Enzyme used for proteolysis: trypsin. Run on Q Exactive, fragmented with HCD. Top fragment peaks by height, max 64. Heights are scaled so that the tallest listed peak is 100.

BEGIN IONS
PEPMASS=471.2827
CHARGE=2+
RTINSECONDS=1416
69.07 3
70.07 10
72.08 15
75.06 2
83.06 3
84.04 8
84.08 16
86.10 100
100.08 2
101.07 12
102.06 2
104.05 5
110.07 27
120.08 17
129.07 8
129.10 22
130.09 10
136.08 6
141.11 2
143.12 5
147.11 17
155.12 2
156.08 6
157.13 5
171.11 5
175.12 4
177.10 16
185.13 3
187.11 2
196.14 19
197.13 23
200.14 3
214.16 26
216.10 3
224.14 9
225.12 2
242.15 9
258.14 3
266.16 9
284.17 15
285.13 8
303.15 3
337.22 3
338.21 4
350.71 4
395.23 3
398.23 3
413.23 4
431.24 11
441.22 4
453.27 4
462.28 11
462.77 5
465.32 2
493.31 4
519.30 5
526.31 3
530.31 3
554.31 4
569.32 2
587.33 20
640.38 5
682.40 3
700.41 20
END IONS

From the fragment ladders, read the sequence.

With m/z 471.2827 and charge 2+, the precursor has a neutral mass of 940.551 Da.

Stepping through the y ions from the C-terminus, beginning from water plus a proton (19.018):
y1 147.11: +128.09 = K
y2 284.17: +137.06 = H
y3 431.24: +147.07 = F
y4 530.31: +99.07 = V
y5 587.33: +57.02 = G
y6 700.41: +113.08 = L/I
Gap from the last y ion to MH+: 241.15 = possibly L/I + Q (order not shown)

Result: (241.15 Da)LGVFHK, incomplete where a mass is shown. Any L could be I.

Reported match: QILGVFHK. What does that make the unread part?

QI accounts for the 241.15 gap (calc. 241.143).
Peptide mass: 940.549 Da (calculated).

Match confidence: 99%
Peak identities: 86.10 imm L/I | 110.07 imm H | 214.16 a2+ | 129.10 y1-H2O+ | 700.41 y6+ | 587.33 y5+ | 147.11 y1+ | 120.08 imm F | 84.08 imm K-NH3 | 72.08 imm V | 284.17 y2+ | 101.07 a1+ | 462.28 prec-H2O++ | 431.24 y3+ | 130.09 y1-NH3+ | 266.16 y2-H2O+ | 224.14 b2-H2O+ | 242.15 b2+ | 84.04 imm Q-NH3 | 285.13 internal FH | 640.38 b6-H2O+ | 143.12 internal LG-CO | 171.11 internal LG | 462.77 prec-NH3++ | 350.71 y6++ | 413.23 y3-H2O+ | 493.31 b5-H2O+ | 441.22 internal GVFH | 338.21 b3-NH3+ | 398.23 b7++ | 530.31 y4+ | 395.23 b4-NH3+ | 337.22 b3-H2O+ | 225.12 b2-NH3+